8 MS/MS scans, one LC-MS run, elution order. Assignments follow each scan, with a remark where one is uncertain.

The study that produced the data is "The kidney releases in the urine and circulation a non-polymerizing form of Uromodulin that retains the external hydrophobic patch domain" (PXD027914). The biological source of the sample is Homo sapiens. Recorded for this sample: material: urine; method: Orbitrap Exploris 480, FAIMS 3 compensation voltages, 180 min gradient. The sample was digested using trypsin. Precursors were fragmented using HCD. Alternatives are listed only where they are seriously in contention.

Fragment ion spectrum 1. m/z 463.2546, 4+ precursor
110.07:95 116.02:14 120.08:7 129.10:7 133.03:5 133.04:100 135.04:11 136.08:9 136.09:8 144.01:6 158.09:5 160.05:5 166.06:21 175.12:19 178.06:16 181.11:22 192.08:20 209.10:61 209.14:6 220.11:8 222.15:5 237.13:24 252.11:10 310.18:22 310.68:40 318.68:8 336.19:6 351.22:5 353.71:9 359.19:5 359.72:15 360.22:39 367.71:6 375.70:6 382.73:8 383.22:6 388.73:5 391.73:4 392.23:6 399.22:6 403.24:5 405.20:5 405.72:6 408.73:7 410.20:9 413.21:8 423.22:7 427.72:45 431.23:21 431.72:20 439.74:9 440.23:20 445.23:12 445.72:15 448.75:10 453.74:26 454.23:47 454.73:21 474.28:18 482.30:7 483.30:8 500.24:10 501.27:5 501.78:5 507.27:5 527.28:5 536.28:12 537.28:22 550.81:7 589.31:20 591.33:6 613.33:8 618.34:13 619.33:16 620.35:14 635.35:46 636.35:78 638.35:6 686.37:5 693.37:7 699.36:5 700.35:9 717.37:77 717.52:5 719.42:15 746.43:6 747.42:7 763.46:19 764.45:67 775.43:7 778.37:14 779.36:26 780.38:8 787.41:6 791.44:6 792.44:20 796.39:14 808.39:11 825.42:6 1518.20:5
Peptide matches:
1. RVEDLHVGATVAPSSRR	likely, 75%
2. something unlisted	long shot, 25%
Matched peaks: 110.07 [imm. H]; 120.08 [b2-NH3 2+]; 158.09 [y1-NH3]; 175.12 [y1]; 375.70 [b6 2+]; 445.23 [b8-NH3 2+]; 453.74 [b8 2+]; 500.24 [b4]; 501.27 [y10 2+]; 507.27 [b15 3+]; 550.81 [y11 2+]; 589.31 [b11 2+]; 613.33 [b5]; 619.33 [y12 2+]

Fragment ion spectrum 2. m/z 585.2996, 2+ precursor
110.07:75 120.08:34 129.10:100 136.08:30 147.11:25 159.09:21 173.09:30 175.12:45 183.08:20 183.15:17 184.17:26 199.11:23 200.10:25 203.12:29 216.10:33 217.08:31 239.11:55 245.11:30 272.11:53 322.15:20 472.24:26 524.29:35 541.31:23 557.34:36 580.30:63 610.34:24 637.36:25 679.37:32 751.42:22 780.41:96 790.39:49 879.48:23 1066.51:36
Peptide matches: unidentified

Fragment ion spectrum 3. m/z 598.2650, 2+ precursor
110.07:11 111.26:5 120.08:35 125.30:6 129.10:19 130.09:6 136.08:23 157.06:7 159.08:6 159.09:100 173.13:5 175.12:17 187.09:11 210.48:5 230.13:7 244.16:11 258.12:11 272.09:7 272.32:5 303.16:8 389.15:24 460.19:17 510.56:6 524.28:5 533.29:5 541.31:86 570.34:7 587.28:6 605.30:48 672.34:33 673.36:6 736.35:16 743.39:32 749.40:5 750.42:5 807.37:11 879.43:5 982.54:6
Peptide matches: no peptide assigned

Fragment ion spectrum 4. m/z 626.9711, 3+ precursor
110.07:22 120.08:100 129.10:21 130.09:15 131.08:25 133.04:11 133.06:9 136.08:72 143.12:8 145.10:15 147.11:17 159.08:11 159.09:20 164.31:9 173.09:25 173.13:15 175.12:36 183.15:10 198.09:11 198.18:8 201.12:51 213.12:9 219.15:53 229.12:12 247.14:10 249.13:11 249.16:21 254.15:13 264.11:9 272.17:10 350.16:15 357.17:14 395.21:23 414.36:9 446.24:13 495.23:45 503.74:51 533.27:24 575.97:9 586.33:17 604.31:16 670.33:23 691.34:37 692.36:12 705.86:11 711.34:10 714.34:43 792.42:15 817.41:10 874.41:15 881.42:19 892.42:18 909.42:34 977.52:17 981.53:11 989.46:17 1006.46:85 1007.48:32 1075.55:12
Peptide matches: unassigned

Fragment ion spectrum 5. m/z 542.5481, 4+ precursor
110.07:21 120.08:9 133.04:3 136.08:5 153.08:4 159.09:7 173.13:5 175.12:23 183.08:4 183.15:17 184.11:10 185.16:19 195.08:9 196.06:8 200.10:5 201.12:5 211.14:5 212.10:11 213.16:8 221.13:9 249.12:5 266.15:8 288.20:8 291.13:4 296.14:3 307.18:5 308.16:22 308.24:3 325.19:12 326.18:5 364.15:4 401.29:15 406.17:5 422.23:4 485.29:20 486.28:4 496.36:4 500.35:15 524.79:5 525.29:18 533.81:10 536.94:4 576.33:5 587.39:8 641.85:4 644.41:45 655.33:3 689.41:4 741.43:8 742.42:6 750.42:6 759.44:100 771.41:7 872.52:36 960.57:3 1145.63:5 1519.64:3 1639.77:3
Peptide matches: no reliable match
Seems to contain ions of: NPLDGSVLLR (2+, m/z 542.31): 175.12 [y1]; 212.10 [b2]; 288.20 [y2]; 325.19 [b3]; 401.29 [y3]; 644.41 [y6]; 759.44 [y7]; 872.52 [y8]

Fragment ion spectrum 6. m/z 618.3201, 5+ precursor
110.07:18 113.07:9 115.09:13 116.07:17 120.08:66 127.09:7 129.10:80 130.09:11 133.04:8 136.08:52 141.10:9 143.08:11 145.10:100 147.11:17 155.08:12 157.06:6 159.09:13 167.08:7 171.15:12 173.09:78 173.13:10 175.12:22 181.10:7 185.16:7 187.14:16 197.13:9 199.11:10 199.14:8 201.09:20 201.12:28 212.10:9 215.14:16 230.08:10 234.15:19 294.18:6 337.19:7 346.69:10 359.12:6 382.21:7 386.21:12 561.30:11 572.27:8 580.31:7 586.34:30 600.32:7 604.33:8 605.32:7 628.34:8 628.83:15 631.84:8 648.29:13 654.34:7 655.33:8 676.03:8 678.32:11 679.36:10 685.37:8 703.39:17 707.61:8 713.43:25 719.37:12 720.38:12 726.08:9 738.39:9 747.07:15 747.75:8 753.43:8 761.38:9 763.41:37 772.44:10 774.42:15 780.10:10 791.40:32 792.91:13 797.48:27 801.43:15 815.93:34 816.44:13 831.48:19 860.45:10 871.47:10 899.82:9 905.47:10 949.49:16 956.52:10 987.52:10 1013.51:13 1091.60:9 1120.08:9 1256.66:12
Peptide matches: unknown

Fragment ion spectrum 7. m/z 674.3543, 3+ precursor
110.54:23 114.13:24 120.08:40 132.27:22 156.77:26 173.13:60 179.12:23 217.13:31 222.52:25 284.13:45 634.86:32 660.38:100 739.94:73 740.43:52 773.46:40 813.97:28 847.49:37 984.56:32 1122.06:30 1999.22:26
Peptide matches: none found

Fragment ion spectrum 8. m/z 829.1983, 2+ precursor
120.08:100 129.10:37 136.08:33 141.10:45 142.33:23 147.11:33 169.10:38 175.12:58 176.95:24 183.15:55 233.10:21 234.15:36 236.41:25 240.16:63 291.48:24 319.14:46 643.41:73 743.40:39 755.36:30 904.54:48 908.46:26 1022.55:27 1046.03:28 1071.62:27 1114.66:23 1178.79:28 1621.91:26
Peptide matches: unidentified